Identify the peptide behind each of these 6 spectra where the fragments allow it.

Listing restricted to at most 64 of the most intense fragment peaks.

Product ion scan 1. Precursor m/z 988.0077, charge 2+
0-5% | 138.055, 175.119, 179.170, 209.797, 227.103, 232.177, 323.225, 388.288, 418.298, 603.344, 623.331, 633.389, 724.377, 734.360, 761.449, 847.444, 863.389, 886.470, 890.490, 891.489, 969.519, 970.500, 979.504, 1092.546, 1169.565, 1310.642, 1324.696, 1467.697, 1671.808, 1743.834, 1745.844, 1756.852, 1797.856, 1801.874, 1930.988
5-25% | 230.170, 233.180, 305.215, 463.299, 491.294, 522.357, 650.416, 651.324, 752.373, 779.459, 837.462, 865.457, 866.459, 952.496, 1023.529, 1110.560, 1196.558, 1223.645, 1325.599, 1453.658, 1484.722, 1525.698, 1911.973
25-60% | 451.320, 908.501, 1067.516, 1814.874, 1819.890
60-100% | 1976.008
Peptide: (+304.21)-WC(+57.02)TISN(+0.98)EEQAK(+304.21) - very high
Modifications: a TMTpro tag on the N-terminus, carbamidomethylation on C2, deamidation on N6 and a TMTpro tag on K11
Share of listed intensity explained: 54%
Bonds covered: 10 of 10
Matched peaks:
451.320 → y(1)
522.357 → y(2)
650.416 → y(3)
779.459 → y(4)
908.501 → y(5)
1023.529 → y(6)
1110.560 → y(7)
1223.645 → y(8)
1324.696 → y(9)
1484.722 → y(10)
491.294 → b(1)
651.324 → b(2)
752.373 → b(3)
865.457 → b(4)
952.496 → b(5)
1067.516 → b(6)
1196.558 → b(7)
1325.599 → b(8)
1453.658 → b(9)
633.389 → y(3)-17
761.449 → y(4)-18
890.490 → y(5)-18
1092.546 → y(7)-18
1467.697 → y(10)-17
734.360 → b(3)-18
847.444 → b(4)-18
463.299 → a(1)
623.331 → a(2)
724.377 → a(3)
837.462 → a(4)
979.504 → precursor-17^2
305.215 → cleaved tag

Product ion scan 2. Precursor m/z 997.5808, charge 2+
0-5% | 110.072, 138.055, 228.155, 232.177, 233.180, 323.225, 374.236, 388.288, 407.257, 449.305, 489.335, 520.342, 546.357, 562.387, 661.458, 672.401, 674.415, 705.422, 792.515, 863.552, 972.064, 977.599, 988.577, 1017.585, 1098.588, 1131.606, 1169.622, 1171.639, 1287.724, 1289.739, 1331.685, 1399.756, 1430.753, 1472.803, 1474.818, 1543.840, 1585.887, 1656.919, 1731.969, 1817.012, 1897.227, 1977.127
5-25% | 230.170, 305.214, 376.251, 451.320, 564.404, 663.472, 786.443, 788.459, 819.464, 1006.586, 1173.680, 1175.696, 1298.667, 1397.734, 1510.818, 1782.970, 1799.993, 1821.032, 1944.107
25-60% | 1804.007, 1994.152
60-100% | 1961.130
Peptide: (+304.21)-ALGQNQTNAEVLK(+304.21) - moderate
Matched peaks:
451.320 → y(1)
564.404 → y(2)
663.472 → y(3)
792.515 → y(4)
863.552 → y(5)
977.599 → y(6)
376.251 → b(1)
489.335 → b(2)
546.357 → b(3)
674.415 → b(4)
788.459 → b(5)
1131.606 → b(8)
1331.685 → b(10)
1430.753 → b(11)
1543.840 → b(12)
988.577 → precursor-18^2
1994.152 → precursor
305.214 → cleaved tag

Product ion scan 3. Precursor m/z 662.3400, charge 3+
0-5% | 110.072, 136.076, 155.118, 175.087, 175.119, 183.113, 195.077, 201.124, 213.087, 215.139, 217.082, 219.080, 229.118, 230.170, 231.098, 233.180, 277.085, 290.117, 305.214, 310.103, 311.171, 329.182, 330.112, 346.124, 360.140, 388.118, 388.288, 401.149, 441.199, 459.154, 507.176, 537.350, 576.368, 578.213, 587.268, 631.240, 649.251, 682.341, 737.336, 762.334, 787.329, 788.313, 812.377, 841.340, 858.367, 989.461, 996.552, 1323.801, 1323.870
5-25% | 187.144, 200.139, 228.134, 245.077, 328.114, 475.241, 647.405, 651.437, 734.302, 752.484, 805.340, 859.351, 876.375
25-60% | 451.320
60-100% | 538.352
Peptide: NLTEEM(+15.99)AALDETISK(+304.21) - very high
Modifications: oxidation on M6 and a TMTpro tag on K15
Share of listed intensity explained: 79%
Bonds covered: 11 of 14
Protein match: Myosin heavy chain, cardiac muscle isoform isoform X3 (LOC103050634, A0A9F2QWV4)
Protein's organism: Python bivittatus
Matched peaks:
451.320 → y(1)
538.352 → y(2)
651.437 → y(3)
752.484 → y(4)
996.552 → y(6)
228.134 → b(2)
329.182 → b(3)
587.268 → b(5)
734.302 → b(6)
805.340 → b(7)
876.375 → b(8)
989.461 → b(9)
311.171 → b(3)-18
441.199 → b(4)-17
787.329 → b(7)-18
788.313 → b(7)-17
812.377 → b(8)-64
858.367 → b(8)-18
859.351 → b(8)-17
200.139 → a(2)
183.113 → IS-18 internal
187.144 → LT-28 internal
201.124 → IS internal
213.087 → TE-18 internal
215.139 → LT internal
217.082 → DE-28 internal
219.080 → M(+15.99)A internal
229.118 → LD internal
231.098 → TE internal
245.077 → DE internal
277.085 → EM(+15.99) internal
290.117 → M(+15.99)AA internal
328.114 → DET-18 internal
346.124 → DET internal
360.140 → TEE internal
507.176 → TEEM(+15.99) internal
305.214 → cleaved tag

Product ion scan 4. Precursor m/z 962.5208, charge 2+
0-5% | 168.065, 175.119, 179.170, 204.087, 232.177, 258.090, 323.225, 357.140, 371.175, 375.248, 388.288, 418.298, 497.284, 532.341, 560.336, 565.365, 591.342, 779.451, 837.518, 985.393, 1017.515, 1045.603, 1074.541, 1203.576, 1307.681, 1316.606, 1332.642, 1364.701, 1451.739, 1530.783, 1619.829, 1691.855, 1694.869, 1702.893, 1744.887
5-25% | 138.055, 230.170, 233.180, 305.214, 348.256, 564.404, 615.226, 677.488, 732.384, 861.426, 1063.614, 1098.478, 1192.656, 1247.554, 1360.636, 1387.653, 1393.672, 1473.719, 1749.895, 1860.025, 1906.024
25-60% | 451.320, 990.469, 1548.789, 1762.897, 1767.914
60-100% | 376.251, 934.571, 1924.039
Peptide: (+304.21)-APSGN(+0.98)EEPC(+57.02)LLK(+304.21) - very high
Modifications: a TMTpro tag on the N-terminus, deamidation on N5, carbamidomethylation on C9 and a TMTpro tag on K12
Share of listed intensity explained: 70%
Bonds covered: 11 of 11
Protein match: Filamin-C (FLNC, A0A9F5IMK9)
Protein's organism: Python bivittatus
Matched peaks:
451.320 → y(1)
564.404 → y(2)
677.488 → y(3)
837.518 → y(4)
934.571 → y(5)
1063.614 → y(6)
1192.656 → y(7)
1307.681 → y(8)
1364.701 → y(9)
1451.739 → y(10)
1548.789 → y(11)
376.251 → b(1)
560.336 → b(3)
732.384 → b(5)
861.426 → b(6)
990.469 → b(7)
1247.554 → b(9)
1360.636 → b(10)
1473.719 → b(11)
1045.603 → y(6)-18
1530.783 → y(11)-18
348.256 → a(1)
532.341 → a(3)
1332.642 → a(10)
1924.039 → precursor
258.090 → PC(+57.02) internal
357.140 → PSGN(+0.98) internal
371.175 → PC(+57.02)L internal
615.226 → PSGN(+0.98)EE internal
305.214 → cleaved tag

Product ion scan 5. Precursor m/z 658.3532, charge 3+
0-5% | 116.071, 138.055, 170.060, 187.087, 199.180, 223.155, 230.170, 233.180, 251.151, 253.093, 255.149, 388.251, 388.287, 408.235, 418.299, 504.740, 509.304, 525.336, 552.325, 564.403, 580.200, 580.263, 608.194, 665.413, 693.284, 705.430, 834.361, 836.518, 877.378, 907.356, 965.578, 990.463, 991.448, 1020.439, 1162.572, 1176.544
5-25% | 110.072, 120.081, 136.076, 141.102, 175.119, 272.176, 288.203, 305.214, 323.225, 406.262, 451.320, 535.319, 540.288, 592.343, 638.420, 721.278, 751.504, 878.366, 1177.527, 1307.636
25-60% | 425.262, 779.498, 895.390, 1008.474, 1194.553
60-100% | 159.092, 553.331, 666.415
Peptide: (+304.21)-TFLIWIN(-17.03)EEDHIR - moderate
Matched peaks:
175.119 → y(1)
288.203 → y(2)
425.262 → y(3)
540.288 → y(4)
895.390 → y(7)
1008.474 → y(8)
504.740 → y(8)^2
1194.553 → y(9)
1307.636 → y(10)
406.262 → b(1)
553.331 → b(2)
666.415 → b(3)
779.498 → b(4)
965.578 → b(5)
408.235 → y(3)-17
877.378 → y(7)-18
878.366 → y(7)-17
990.463 → y(8)-18
991.448 → y(8)-17
1176.544 → y(9)-18
1177.527 → y(9)-17
535.319 → b(2)-18
525.336 → a(2)
638.420 → a(3)
751.504 → a(4)
223.155 → HI-28 internal
251.151 → HI internal
253.093 → DH internal
110.072 → H immonium
120.081 → F immonium
159.092 → W immonium
305.214 → cleaved tag

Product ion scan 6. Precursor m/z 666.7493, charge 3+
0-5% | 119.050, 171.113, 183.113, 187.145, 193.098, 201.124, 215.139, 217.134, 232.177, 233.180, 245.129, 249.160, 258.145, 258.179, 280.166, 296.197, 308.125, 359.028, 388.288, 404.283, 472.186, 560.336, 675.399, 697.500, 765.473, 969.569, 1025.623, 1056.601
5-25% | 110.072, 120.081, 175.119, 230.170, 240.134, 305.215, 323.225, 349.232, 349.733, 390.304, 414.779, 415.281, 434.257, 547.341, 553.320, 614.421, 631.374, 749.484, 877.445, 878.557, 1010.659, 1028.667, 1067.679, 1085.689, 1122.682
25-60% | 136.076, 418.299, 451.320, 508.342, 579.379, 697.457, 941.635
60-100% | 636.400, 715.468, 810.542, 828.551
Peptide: (+304.21)-IPVTIISGYLGAGK(+304.21) selected as M+1 - very high
Modifications: a TMTpro tag on the N-terminus and a TMTpro tag on K14
Share of listed intensity explained: 79%
Bonds covered: 12 of 13
Protein match: COBW domain-containing protein 1 isoform X1 (CBWD1, A0A9F2N3G0)
Protein's organism: Python bivittatus
Matched peaks:
451.320 → y(1)
508.342 → y(2)
579.379 → y(3)
636.400 → y(4)
749.484 → y(5)
969.569 → y(7)
1056.601 → y(8)
418.299 → b(1)
614.421 → b(3)
715.468 → b(4)
828.551 → b(5)
941.635 → b(6)
1028.667 → b(7)
1085.689 → b(8)
697.457 → b(4)-18
810.542 → b(5)-18
1010.659 → b(7)-18
1067.679 → b(8)-18
390.304 → a(1)
171.113 → LG internal
183.113 → VT-18 internal
187.145 → TI-28 internal
201.124 → VT internal
215.139 → TI internal
240.134 → ISG-18 internal
258.145 → ISG internal
308.125 → SGY internal
136.076 → Y immonium
305.215 → cleaved tag

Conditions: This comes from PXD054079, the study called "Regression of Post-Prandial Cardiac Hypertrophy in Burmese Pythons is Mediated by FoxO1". The sample was taken from Python bivittatus. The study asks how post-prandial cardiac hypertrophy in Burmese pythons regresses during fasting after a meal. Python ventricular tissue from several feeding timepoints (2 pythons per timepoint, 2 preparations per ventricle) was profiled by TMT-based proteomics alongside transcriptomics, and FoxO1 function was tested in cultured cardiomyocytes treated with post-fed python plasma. Digestion enzyme: trypsin. Data were collected on Q Exactive HF-X. Where isotope peaks gave a fragment's charge, it was converted to its singly charged m/z.